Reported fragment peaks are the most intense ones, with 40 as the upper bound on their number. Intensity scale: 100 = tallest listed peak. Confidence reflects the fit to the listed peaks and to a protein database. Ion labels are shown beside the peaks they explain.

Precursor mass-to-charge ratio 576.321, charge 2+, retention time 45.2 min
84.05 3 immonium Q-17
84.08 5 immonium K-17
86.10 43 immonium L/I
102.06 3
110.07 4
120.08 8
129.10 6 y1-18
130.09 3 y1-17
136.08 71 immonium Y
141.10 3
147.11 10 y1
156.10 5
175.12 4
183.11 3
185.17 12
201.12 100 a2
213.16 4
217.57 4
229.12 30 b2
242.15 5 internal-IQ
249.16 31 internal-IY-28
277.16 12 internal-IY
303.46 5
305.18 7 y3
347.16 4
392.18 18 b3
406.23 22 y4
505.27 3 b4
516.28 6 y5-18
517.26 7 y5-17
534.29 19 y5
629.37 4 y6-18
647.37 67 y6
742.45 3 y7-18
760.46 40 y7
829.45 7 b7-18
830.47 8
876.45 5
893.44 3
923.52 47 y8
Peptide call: DIYIIQTGTK
Estimated confidence: 99%
Chemical formula: C52H86N12O17 | Calculated mass: 1150.6234 Da | Share of listed intensity explained: 88% | Backbone bonds with an ion: 7 of 9 | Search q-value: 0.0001 | Source protein: GH23275p (Dmel\CG2246, Q9VA53) | Protein's organism: Drosophila melanogaster | Measured neutral mass: 1150.627 Da | Residues whose order the peaks leave open: D1-I2, G8-T9

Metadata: Sampled organism(s): Drosophila melanogaster. Sample conditions: material: cultured cells; medium: Schneider's Drosophila medium; time: 48 h. Digestion of the proteins employed trypsin. Mass spectrometer Q Exactive HF, fragmentation HCD.